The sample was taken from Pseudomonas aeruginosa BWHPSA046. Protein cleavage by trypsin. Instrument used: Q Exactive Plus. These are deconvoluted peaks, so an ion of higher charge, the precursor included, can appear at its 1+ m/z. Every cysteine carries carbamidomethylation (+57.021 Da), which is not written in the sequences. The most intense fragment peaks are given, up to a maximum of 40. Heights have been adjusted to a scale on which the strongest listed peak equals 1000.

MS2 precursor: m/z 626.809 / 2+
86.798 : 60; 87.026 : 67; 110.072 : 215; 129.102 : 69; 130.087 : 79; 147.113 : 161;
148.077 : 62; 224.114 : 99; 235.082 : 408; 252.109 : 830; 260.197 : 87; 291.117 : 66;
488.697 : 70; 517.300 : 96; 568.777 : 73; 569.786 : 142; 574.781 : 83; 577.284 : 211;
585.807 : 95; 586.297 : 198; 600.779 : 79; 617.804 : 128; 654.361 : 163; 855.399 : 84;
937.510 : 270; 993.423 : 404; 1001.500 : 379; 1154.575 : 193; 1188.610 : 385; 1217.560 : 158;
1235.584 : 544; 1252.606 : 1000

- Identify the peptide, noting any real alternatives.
  NHTM(ox)VHEQLK
ID confidence: high, 99%

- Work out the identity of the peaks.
  1252.606 [parent+] | 252.109 [b2+] | 235.082 [b2-NH3+] | 993.423 [b8+] | 1001.500 [y8+] | 937.510 [y8-CH4SO+] | 110.072 [H immonium] | 654.361 [y5+] | 147.113 [y1+] | 569.786 [y9++] | 617.804 [parent-H2O++] | 224.114 [a2+] | 517.300 [y4+] | 260.197 [y2+] | 130.087 [y1-NH3+] | 488.697 [b8-NH3++] | 129.102 [y1-H2O+]

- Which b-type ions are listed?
  b2 and b8.